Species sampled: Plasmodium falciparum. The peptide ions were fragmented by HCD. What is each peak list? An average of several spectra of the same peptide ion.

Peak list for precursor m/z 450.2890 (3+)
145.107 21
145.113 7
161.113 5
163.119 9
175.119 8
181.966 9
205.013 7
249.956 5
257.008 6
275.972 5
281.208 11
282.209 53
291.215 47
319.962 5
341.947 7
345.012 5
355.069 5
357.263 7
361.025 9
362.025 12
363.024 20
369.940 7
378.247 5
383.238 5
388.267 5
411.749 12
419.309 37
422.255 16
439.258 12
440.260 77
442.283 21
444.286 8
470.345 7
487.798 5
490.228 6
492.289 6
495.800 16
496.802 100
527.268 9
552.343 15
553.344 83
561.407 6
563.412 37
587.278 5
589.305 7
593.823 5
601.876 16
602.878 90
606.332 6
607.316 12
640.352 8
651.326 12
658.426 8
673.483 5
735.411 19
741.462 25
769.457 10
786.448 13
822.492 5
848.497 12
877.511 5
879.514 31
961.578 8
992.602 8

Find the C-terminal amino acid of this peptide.
Lysine, i.e. K.

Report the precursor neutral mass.
1347.845 Da, i.e. (m/z − 1.00728) × 3.

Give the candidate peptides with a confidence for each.
(+144.10)-VLIGGSDK(+144.10)K(+144.10)
Reliability: 99%

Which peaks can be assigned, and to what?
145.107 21 cleaved tag
145.113 7 n/a
161.113 5 n/a
163.119 9 n/a
175.119 8 n/a
181.966 9 n/a
205.013 7 n/a
249.956 5 n/a
257.008 6 n/a
275.972 5 n/a
281.208 11 n/a
282.209 53 y2(2+)
291.215 47 y1
319.962 5 n/a
341.947 7 n/a
345.012 5 n/a
355.069 5 n/a
357.263 7 b2
361.025 9 n/a
362.025 12 n/a
363.024 20 n/a
369.940 7 n/a
378.247 5 n/a
383.238 5 y4(2+)
388.267 5 n/a
411.749 12 y5(2+)
419.309 37 n/a
422.255 16 n/a
439.258 12 n/a
440.260 77 y6(2+)
442.283 21 n/a
444.286 8 parent-H2O(3+)
470.345 7 b3
487.798 5 y7-H2O(2+)
490.228 6 n/a
492.289 6 n/a
495.800 16 n/a
496.802 100 y7(2+)
527.268 9 n/a
552.343 15 n/a
553.344 83 y8(2+)
561.407 6 n/a
563.412 37 y2
587.278 5 n/a
589.305 7 n/a
593.823 5 n/a
601.876 16 n/a
602.878 90 n/a
606.332 6 n/a
607.316 12 n/a
640.352 8 n/a
651.326 12 n/a
658.426 8 n/a
673.483 5 n/a
735.411 19 n/a
741.462 25 n/a
769.457 10 n/a
786.448 13 b7
822.492 5 y5
848.497 12 n/a
877.511 5 n/a
879.514 31 y6
961.578 8 n/a
992.602 8 y7

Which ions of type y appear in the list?
y1, y2, y4, y5, y6, y7 and y8.

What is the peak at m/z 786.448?
The peak at m/z 786.448 is the ion b7, which here means the first 7 residues (VLIGGSD), charge 1+.

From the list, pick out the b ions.
b2, b3 and b7.